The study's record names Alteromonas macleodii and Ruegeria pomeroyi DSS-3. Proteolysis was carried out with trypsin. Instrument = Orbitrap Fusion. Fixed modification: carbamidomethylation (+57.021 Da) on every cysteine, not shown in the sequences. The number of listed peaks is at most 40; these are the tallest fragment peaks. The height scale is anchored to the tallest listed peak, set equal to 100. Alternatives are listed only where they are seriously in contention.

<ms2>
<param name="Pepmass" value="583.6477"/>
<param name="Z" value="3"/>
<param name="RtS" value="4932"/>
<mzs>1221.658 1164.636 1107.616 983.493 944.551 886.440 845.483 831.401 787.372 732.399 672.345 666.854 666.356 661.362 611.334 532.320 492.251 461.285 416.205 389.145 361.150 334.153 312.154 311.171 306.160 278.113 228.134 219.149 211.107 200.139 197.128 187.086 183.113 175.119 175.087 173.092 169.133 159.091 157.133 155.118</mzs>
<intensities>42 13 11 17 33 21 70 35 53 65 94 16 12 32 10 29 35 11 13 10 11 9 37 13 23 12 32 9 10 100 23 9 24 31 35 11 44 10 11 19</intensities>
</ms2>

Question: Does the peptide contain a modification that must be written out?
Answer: No modifications to list.

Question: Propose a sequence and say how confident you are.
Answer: NLTAQGGYVLAEATGKR
Reliability: 99%

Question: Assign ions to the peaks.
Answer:
- internal-TA, 173.092
- y1, 175.119
- a2, 200.139
- b2-NH3, 211.107
- b2, 228.134
- internal-GGY, 278.113
- b3-H2O, 311.171
- b3-NH3, 312.154
- y4, 461.285
- y5, 532.320
- y12++, 611.334
- y6, 661.362
- y13-H2O++, 666.356
- y13-NH3++, 666.854
- y7, 732.399
- b8-H2O, 787.372
- y8, 845.483
- b9-H2O, 886.440
- y9, 944.551
- y10, 1107.616
- y11, 1164.636
- y12, 1221.658

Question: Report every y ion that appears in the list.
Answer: y1, y4, y5, y6, y7, y8, y9, y10, y11 and y12.